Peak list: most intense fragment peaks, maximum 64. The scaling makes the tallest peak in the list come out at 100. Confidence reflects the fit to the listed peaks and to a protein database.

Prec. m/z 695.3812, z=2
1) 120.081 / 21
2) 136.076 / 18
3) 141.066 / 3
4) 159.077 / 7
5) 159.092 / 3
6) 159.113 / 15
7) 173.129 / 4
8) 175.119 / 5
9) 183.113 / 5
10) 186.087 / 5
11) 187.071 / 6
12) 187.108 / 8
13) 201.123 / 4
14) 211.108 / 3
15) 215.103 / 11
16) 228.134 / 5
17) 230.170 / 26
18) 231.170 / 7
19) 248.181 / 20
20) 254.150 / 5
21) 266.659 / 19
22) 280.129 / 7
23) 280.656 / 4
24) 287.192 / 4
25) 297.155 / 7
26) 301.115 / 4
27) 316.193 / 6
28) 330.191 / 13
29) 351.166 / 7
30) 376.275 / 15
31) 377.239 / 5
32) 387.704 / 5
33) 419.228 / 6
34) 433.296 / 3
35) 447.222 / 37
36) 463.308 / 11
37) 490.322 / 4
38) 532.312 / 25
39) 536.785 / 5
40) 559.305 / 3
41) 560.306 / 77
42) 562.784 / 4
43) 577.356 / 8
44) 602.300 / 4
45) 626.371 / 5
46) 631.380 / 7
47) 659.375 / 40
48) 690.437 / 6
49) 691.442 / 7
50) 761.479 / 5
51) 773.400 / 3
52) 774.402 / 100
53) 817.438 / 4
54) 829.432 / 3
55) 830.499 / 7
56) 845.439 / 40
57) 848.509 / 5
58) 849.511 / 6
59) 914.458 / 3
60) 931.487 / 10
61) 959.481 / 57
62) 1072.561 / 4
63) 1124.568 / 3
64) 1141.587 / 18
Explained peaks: {"y2": 231.17, "b1": 287.19, "b2": 447.22, "b3": 560.31, "b4": 659.38, "b5": 774.40, "b6": 845.44, "b7": 959.48, "b8": 1072.56, "b9-H2O": 1141.59, "a2": 419.23, "a3": 532.31, "a4": 631.38, "a7": 931.49, "internal DA-CO": 159.08, "internal SV-CO": 159.11, "internal LS-CO": 173.13, "internal LS-H2O": 183.11, "internal AN": 186.09, "internal DA": 187.07, "internal SV": 187.11, "internal LS": 201.12, "internal VD": 215.10, "internal NL": 228.13, "internal DAN": 301.12, "intact tag": 230.17}
Proposed peptide: [TMT6plex]-GC[Carbamidomethyl]IVDANLSVL (0.99)
Molecular formula: C57[13C]4H105N14[15N]O19S
Precursor error: -4.2 ppm
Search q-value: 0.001
Termini: one end was not made by the enzyme
Stretches of unproven order: V10-L11

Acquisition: Organism of origin: Homo sapiens. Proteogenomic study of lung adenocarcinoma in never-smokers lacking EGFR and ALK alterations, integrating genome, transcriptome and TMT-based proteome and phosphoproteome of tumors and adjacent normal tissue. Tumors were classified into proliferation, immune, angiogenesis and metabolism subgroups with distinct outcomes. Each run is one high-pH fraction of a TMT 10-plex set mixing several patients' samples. Recorded for this sample: material: lung tissue; clinical group: never-smoker lung adenocarcinoma without EGFR or ALK alteration; extract: tryptic peptides, high-pH reversed-phase fraction, global proteome; fraction: 18. Digestion protease: trypsin. Instrument: Q Exactive (fragmentation by HCD).